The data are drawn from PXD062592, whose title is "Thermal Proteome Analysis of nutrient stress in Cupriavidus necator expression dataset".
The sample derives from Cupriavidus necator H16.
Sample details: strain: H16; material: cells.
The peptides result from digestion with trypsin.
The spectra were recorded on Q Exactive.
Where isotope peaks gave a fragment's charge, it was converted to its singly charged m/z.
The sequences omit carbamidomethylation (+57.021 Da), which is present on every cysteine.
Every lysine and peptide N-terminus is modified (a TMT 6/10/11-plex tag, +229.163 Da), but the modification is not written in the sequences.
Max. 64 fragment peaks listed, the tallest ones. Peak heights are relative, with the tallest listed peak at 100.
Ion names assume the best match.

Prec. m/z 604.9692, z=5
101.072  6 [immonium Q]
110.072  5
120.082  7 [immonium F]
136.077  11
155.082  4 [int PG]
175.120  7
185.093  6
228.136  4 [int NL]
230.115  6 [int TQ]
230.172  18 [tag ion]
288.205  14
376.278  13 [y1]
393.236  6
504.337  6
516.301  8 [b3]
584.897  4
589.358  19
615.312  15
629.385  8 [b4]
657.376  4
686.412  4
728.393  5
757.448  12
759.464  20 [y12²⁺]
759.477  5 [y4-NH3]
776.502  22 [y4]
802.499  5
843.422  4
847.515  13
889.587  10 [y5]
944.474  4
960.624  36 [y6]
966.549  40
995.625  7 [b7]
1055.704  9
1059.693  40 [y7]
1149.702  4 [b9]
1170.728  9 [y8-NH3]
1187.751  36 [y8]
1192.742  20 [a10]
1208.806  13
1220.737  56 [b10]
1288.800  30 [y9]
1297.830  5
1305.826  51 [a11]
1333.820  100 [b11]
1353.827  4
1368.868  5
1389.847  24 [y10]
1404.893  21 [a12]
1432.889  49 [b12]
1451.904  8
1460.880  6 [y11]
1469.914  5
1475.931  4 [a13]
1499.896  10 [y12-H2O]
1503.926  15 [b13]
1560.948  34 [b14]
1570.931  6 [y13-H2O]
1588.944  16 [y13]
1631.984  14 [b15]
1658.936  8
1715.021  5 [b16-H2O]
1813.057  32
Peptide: TANLPLRPGAIVAGATTQVAIPFRK (prob. 99%)
Modifications: only the fixed ones
Precursor error: +1.1 ppm
Intensity explained: 73%
Bond coverage: 17 of 24
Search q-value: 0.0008
Species: Cupriavidus necator
Neutral mass: 3019.810 Da